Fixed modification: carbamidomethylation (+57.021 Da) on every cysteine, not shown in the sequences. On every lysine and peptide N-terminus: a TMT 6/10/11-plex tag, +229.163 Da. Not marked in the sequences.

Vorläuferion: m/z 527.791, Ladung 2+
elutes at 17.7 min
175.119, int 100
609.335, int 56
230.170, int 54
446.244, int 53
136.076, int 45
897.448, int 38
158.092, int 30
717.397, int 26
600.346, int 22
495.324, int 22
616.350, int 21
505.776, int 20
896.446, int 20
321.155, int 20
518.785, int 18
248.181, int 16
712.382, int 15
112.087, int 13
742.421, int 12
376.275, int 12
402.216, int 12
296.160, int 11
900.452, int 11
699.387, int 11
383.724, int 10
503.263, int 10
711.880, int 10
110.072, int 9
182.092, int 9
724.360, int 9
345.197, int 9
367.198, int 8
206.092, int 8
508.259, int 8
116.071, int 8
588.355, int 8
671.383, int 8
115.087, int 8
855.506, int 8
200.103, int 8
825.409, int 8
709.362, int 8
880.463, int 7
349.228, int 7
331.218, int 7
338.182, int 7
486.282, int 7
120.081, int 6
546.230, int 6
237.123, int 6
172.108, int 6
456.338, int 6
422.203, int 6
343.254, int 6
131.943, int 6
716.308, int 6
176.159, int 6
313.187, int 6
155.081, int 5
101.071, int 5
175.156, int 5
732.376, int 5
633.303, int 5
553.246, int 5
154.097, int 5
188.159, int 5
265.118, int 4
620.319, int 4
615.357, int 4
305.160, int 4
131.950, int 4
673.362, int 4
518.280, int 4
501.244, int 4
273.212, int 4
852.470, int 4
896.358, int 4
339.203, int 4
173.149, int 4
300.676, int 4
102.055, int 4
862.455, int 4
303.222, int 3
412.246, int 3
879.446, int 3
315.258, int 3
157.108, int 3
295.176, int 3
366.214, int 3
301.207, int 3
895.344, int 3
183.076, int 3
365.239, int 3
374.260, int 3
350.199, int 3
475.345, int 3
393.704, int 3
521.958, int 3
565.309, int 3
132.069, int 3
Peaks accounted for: y_1 +R = 175.119, y_2 +Y = 338.182, y_5 +GLT = 609.335, y_6 +N(+0.98) = 724.360, b_1 +T = 331.218, b_2 +N(+0.98) = 446.244, b_3 +G = 503.263, b_4 +L = 616.350, b_5 +T = 717.397, b_6 +Y = 880.463, y_1-H2O = 157.108, y_1-NH3 = 158.092, y_2-NH3 = 321.155, y_3-NH3 = 422.203, b_5-H2O = 699.387, b_6-H2O = 862.455, a_1 = 303.222, a_4 = 588.355, a_6 = 852.470, precursor-H2O²⁺ = 518.785, internal TY-CO = 237.123, internal TY = 265.118, Imm-R-NH3 = 112.087, Imm-Y = 136.076, tag ion = 230.170
Best match: TN(+0.98)GLTYR, very high
Bonds covered: 6 of 6
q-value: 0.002
Protein match: Type IV pilus secretin PilQ (pilQ, A0A6P1ZIH4)
Taxon: Oceanidesulfovibrio marinus
Measured neutral mass: 1053.567 Da
Order not fixed by the main ion series: none

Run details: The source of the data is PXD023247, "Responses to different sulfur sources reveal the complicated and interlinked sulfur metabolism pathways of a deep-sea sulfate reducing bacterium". Sample origin: Oceanidesulfovibrio marinus. The sample: run type: fraction series; strain: CS1; material: cells. The proteins were cleaved with trypsin. Which instrument and fragmentation? Q Exactive Plus and HCD.